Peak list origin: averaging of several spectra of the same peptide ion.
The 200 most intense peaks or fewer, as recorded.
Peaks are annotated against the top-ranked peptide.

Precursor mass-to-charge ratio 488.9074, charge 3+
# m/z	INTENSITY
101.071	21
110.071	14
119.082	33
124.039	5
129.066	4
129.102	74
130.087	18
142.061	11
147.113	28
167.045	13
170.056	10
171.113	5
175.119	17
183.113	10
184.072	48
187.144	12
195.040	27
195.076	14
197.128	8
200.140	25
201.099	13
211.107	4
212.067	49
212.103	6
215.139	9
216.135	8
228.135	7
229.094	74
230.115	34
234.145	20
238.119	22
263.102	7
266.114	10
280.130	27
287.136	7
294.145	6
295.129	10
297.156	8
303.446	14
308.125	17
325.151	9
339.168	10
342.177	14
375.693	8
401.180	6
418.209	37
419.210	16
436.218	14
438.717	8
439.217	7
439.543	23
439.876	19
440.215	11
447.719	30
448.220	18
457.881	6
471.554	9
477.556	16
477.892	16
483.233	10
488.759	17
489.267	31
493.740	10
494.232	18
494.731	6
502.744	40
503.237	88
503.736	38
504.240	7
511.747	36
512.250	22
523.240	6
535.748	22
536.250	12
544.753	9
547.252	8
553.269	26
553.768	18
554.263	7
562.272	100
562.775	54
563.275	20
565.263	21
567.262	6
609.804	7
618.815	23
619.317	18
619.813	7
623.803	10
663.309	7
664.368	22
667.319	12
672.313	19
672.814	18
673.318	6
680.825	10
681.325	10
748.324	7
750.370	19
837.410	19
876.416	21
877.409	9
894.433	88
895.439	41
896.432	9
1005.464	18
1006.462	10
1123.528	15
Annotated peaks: y1 +K at 147.113; y2 +S at 234.145; y6 at 750.370; y6²⁺ at 375.693; y7 +S at 837.410; y8 +G at 894.433; y8²⁺ at 447.719; y9²⁺ +Q at 511.747; y10 +T at 1123.528; y10²⁺ at 562.272; y11²⁺ +I at 618.815; b2 +NN at 229.094; b3 +I at 342.177; b10²⁺ at 523.240; y1-H2O at 129.102; y1-NH3 at 130.087; y2-H2O at 216.135; y8-H2O at 876.416; y8-H2O²⁺ at 438.717; y9-NH3 at 1005.464; y9-H2O²⁺ at 502.744; y9-NH3²⁺ at 503.237; y11-H2O²⁺ at 609.804; y12-NH3²⁺ at 667.319; b2-NH3 at 212.067; b3-NH3 at 325.151; b5-H2O at 553.269; b5-NH3 at 554.263; a2 at 201.099; prec-NH3³⁺ at 483.233; internal IT-CO at 187.144; internal IT-H2O at 197.128; internal NI-CO at 200.140; internal TQ-H2O at 212.103; internal IT at 215.139; internal NI at 228.135; internal TQ at 230.115; internal TQG at 287.136; imm(Q) at 101.071; y8-H2O²⁺+i at 439.217; y8²⁺+i at 448.220; y9-NH3²⁺+i at 503.736; y9-NH3²⁺+2i at 504.240; y9²⁺+i at 512.250; y10²⁺+i at 562.775; y10²⁺+2i at 563.275; y11²⁺+i at 619.317; y11²⁺+2i at 619.813; y8-H2O+i at 877.409; y8+i at 895.439; y8+2i at 896.432; y9-NH3+i at 1006.462
Possible peptides:
1. NNITQGSG[Oxidation]KEWSK, 99%
Modified residues: oxidation on G8 | Backbone bonds with an ion: 9 of 12

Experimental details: Source species: Escherichia coli. Fragmentation used: HCD.